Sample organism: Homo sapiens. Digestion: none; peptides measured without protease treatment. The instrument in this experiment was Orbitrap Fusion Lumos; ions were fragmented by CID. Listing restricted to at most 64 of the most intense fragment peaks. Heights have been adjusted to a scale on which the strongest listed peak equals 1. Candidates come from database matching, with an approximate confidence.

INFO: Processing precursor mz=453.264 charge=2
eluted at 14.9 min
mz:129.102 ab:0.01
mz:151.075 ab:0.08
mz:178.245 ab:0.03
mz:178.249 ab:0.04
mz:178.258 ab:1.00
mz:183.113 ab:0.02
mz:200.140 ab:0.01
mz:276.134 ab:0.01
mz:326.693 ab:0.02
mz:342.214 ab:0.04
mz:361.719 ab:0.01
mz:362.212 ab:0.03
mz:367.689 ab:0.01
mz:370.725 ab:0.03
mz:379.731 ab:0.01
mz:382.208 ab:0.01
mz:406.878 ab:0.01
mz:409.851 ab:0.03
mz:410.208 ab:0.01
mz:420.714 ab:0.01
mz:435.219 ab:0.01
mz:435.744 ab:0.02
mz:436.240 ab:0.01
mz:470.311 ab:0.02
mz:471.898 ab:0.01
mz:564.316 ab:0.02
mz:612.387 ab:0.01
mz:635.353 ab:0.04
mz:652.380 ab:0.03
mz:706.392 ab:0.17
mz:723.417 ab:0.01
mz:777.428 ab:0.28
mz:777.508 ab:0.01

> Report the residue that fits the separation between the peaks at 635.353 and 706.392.
Observed difference: 71.039. Matching residue: alanine (A). Residue mass: 71.037.

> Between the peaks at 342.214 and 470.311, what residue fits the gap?
The observed gap, 128.097, agrees with the residue mass of lysine (K), 128.095.

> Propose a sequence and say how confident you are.
KAAAKAAQF
ID confidence: confident

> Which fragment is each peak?
777.428 (y8); 706.392 (y7); 635.353 (y6); 342.214 (b4); 362.212 (b8-NH3++); 370.725 (b8++); 470.311 (b5); 564.316 (y5); 183.113 (b2-NH3); 200.140 (b2); 276.134 (y2-H2O); 723.417 (b8-NH3); 361.719 (b8-H2O++); 612.387 (b7)

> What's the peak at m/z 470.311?
The annotation at m/z 470.311 is b5, which stands for the first 5 residues (KAAAK), charge 1+.

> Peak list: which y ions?
y5, y6, y7 and y8.

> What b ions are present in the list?
b2, b4, b5, b7 and b8.

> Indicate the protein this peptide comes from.
Elastin (ELN, P15502), residues 492 to 500.